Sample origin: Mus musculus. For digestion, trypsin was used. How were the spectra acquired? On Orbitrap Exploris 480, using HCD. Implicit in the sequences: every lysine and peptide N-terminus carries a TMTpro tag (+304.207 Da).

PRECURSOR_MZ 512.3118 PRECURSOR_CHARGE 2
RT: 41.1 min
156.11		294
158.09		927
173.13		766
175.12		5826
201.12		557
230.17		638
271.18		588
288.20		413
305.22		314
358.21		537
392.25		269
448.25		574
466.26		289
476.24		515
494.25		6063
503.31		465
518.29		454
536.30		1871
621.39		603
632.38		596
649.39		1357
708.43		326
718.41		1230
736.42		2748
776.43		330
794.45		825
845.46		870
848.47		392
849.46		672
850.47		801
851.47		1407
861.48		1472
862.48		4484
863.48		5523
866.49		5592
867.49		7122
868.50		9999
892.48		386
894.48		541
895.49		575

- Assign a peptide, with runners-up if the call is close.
    SGSLSIR | confident, 98%

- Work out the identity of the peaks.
  158.09 (y1-NH3); 175.12 (y1); 271.18 (y2-NH3); 288.20 (y2); 305.22 (tag ion); 358.21 (y3-NH3); 392.25 (b1); 503.31 (p-H2O(2+)); 518.29 (b3-H2O); 536.30 (b3); 621.39 (a4); 632.38 (y6); 649.39 (b4); 708.43 (a5); 718.41 (b5-H2O); 736.42 (b5)

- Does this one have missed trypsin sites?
  None were missed.